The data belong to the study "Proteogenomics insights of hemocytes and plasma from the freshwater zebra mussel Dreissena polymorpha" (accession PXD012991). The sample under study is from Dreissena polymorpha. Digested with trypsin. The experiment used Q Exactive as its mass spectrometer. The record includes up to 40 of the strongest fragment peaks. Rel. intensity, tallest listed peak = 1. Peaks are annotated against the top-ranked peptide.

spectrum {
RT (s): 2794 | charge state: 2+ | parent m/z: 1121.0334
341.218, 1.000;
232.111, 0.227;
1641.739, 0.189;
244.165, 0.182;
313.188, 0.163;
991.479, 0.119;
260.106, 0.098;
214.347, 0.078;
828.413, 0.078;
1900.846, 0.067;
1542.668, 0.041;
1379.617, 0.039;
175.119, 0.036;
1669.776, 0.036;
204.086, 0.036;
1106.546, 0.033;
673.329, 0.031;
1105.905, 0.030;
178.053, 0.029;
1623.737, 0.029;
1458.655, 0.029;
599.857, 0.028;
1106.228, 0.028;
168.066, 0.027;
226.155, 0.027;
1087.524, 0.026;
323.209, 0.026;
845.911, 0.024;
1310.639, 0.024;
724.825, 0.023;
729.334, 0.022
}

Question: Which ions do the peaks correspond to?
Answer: 341.218 (y3), 232.111 (a2), 244.165 (y2), 313.188 (int PSK), 991.479 (y8), 260.106 (b2), 1900.846 (b16), 1379.617 (b12), 1669.776 (y14), 673.329 (b6), 226.155 (y2-H2O), 323.209 (y3-H2O), 1310.639 (y11)

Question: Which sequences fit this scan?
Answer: C[Carbamidomethyl]VPSKTEEGVYEC[Carbamidomethyl]VYVPPK [0.99]

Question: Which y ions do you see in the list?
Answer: y2, y3, y8, y11 and y14.